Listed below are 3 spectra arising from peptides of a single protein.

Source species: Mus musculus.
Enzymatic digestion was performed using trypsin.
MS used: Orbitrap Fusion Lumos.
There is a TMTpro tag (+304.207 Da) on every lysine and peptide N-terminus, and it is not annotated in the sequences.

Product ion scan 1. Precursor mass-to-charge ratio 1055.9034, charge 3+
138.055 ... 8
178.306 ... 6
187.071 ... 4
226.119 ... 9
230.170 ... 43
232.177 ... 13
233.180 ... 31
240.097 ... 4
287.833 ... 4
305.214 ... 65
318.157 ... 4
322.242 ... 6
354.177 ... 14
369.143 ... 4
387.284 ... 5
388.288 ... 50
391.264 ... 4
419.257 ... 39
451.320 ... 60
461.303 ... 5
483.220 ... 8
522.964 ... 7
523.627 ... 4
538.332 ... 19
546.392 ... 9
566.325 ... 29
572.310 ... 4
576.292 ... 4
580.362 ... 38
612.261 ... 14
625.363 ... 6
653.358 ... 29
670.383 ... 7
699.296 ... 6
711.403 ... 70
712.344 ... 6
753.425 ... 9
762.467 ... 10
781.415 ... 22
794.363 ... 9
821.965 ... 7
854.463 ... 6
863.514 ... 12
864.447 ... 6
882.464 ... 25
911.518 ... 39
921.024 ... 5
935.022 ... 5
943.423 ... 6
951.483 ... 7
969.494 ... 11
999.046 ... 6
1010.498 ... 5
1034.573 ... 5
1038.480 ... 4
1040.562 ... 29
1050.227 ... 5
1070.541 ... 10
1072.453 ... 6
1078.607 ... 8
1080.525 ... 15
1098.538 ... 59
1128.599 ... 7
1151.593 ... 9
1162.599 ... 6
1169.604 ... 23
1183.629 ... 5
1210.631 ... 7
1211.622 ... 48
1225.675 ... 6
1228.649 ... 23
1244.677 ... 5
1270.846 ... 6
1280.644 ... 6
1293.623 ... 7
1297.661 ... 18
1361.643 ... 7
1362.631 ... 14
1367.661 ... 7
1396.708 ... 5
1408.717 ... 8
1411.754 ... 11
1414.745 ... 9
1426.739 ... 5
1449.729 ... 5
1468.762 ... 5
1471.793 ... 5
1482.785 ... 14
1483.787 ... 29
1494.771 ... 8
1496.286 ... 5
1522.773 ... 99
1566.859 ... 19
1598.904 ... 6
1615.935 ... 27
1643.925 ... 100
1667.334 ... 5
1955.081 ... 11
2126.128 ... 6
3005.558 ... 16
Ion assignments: 451.320 y1 +K; 580.362 y2 +E; 711.403 y3 +M; 911.518 y5 +SI; 1040.562 y6 +E; 1169.604 y7 +E; 1297.661 y8 +Q; 1522.773 y10 +PQ; 1955.081 y11 +K; 419.257 b1 +N; 566.325 b2 +F; 653.358 b3 +S; 781.415 b4 +Q; 882.464 b5 +T; 969.494 b6 +S; 1098.538 b7 +E; 1211.622 b8 +L; 1643.925 b9 +K; 935.022 b11++ +PQ; 999.046 b12++ +Q; 2126.128 b13 +E; 1151.593 y7-H2O; 1280.644 y8-NH3; 864.447 b5-H2O; 951.483 b6-H2O; 1080.525 b7-H2O; 1162.599 b15-H2O++; 391.264 a1; 538.332 a2; 625.363 a3; 753.425 a4; 854.463 a5; 1070.541 a7; 1183.629 a8; 1615.935 a9; 1050.227 precursor-NH3+++; 226.119 internal PQ; 354.177 internal PQQ; 483.220 internal PQQE; 546.392 internal LK; 612.261 internal PQQEE; 699.296 internal PQQEES; 762.467 internal SELK; 305.214 cleaved tag
Candidate: NFSQTSELKPQQEESIMEK
P(correct): 0.99

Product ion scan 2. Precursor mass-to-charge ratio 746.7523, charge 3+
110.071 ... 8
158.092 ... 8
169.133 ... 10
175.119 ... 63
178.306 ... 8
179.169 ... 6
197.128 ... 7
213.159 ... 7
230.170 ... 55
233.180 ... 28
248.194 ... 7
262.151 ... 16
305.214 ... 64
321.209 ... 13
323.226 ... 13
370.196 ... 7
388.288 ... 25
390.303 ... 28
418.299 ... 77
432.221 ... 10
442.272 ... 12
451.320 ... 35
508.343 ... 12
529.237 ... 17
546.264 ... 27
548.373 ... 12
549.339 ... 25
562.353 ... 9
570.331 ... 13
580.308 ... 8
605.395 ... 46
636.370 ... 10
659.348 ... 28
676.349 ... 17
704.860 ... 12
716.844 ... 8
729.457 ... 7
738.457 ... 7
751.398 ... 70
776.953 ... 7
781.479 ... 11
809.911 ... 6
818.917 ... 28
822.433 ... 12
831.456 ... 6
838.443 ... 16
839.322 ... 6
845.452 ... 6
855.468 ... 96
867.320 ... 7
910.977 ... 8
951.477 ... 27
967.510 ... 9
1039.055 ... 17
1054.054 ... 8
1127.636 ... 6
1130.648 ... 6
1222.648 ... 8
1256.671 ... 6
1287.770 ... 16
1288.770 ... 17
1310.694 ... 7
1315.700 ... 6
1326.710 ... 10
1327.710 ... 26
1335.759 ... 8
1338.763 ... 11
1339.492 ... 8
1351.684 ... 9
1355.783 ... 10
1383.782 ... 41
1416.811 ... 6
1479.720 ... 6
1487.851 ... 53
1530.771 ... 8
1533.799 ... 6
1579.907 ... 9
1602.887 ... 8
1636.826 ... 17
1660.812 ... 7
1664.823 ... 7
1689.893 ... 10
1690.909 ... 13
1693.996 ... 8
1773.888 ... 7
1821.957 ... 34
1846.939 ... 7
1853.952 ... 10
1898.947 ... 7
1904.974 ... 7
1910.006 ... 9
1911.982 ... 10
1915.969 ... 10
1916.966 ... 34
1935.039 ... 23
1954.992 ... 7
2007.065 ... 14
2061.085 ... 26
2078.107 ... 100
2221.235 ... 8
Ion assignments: 175.119 y1 +R; 432.221 y3 +QE; 546.264 y4 +N; 659.348 y5 +L; 855.468 y7 +PV; 1287.770 y8 +K; 1416.811 y9 +E; 1487.851 y10 +A; 1602.887 y11 +D; 845.452 y12++ +S; 910.977 y13++ +M; 418.299 b1 +L; 549.339 b2 +M; 636.370 b3 +S; 751.398 b4 +D; 822.433 b5 +A; 951.477 b6 +E; 1383.782 b7 +K; 1579.907 b9 +PV; 158.092 y1-NH3; 529.237 y4-NH3; 838.443 y7-NH3; 390.303 a1; 1355.783 a7; 305.214 cleaved tag; 1288.770 y8 isotope
Candidate: LMSDAEKPVLNQER
P(correct): 0.99

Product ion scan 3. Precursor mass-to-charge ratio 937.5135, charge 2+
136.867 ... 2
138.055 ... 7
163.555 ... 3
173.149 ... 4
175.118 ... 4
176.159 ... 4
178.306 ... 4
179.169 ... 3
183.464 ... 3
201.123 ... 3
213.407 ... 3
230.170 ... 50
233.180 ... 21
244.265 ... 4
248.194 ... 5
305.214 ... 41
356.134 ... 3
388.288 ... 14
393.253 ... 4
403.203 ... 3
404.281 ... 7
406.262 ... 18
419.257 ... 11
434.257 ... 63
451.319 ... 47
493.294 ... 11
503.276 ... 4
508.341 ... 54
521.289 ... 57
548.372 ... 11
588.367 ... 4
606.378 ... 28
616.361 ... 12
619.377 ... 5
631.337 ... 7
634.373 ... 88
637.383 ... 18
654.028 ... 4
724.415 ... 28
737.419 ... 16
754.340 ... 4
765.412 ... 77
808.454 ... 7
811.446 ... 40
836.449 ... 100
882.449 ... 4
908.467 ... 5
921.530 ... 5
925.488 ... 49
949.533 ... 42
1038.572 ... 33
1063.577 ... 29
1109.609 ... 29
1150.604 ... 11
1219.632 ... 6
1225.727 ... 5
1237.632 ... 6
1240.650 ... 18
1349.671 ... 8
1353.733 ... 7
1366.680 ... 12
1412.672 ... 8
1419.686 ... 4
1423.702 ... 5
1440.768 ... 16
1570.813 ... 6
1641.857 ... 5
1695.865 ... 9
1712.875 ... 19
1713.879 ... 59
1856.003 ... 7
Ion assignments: 451.319 y1 +K; 508.341 y2 +G; 637.383 y3 +E; 724.415 y4 +S; 811.446 y5 +S; 925.488 y6 +N; 1038.572 y7 +L; 1109.609 y8 +A; 1240.650 y9 +M; 1353.733 y10 +L; 1440.768 y11 +S; 434.257 b1 +E; 521.289 b2 +S; 634.373 b3 +L; 765.412 b4 +M; 836.449 b5 +A; 949.533 b6 +L; 1063.577 b7 +N; 1150.604 b8 +S; 1237.632 b9 +S; 1366.680 b10 +E; 1423.702 b11 +G; 619.377 y3-H2O; 908.467 y6-NH3; 503.276 b2-H2O; 616.361 b3-H2O; 1219.632 b9-H2O; 406.262 a1; 493.294 a2; 606.378 a3; 737.419 a4; 808.454 a5; 201.123 internal SL; 403.203 internal SLMA; 305.214 cleaved tag
Candidate: ESLMALNSSEGK
P(correct): 0.99

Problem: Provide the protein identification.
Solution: Nesprin-2 (Syne2, Q6ZWQ0).